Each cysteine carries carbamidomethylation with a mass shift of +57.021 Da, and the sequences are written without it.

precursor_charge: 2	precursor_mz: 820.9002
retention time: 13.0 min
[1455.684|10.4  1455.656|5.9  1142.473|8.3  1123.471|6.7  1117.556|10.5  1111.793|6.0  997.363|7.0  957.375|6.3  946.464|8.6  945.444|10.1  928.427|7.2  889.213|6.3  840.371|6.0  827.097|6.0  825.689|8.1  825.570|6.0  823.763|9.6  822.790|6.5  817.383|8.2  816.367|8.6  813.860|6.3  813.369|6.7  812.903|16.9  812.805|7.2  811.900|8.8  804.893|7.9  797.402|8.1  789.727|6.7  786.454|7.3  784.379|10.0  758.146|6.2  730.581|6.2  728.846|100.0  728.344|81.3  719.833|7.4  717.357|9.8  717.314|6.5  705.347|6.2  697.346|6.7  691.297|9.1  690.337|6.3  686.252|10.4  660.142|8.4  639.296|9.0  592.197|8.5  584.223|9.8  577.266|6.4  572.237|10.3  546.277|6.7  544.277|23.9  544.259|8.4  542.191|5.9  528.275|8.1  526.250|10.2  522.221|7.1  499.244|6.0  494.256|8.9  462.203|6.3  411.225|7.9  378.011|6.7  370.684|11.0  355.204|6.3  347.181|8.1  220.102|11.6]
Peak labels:
ion	m/z
y6	544.277
y8	817.383
y9	945.444
y15	1455.684
y15(2+)	728.344
b5	411.225
b6	526.250
y9-NH3	928.427
y15-NH3(2+)	719.833
precursor-H2O(2+)	811.900
y15(2+) iso1	728.846
Call: GKPGADAVQSWGSGPAR
Assignment confidence: 0.90
Mods: none; Error: -12.7 ppm; Intensity explained: 40%; Bonds covered: 6 of 16; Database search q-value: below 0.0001; Precursor neutral mass: 1639.786 Da; Stretches of unproven order: G1-K2, P3-A5, A7-V8, S10-W11, G12-R17

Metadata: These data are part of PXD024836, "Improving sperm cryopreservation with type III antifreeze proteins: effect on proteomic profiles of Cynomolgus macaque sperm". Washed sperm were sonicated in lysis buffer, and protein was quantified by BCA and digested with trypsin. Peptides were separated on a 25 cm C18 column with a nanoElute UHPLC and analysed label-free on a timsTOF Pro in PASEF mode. Sample details: organism: Macaca fascicularis; material: sperm. The peptides result from digestion with trypsin. The spectra were recorded on timsTOF Pro.